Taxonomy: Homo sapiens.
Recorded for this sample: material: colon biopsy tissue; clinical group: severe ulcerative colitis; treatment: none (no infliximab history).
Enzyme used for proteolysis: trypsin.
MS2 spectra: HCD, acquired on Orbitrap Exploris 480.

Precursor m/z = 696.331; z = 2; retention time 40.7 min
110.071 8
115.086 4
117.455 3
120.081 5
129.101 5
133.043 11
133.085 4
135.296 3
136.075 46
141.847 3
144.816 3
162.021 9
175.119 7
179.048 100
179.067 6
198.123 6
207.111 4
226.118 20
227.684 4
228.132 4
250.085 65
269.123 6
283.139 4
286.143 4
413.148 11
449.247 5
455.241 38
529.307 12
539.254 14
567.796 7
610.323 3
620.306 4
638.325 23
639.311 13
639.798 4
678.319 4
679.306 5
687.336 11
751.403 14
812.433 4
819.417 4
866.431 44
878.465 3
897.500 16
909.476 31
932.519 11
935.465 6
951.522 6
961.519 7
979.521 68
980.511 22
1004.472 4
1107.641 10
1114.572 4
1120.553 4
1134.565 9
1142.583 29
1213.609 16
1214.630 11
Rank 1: AATTGHVIDIYAC(cam)
Estimated confidence: almost certain, 99%
Theoretical neutral mass: 1390.6551 Da
Cleavages seen: 7 of 12
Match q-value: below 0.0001
From protein: Protein transport protein Sec23A (SEC23A, Q15436)
Location: 338-350
Protein's organism: Homo sapiens
Order not fixed by the main ion series: A1-H6
Assignments:
y1 179.048
y2 250.085
y3 413.148
b6 539.254
b7 638.325
b8 751.403
b9 866.431
b10 979.521
b11 1142.583
b12 1213.609
b3-H2O 226.118
b7-H2O 620.306
b10-H2O 961.519
a2 115.086
a10 951.522
precursor-H2O 2+ 687.336
immonium H 110.071
immonium C(cam) 133.043
immonium Y 136.075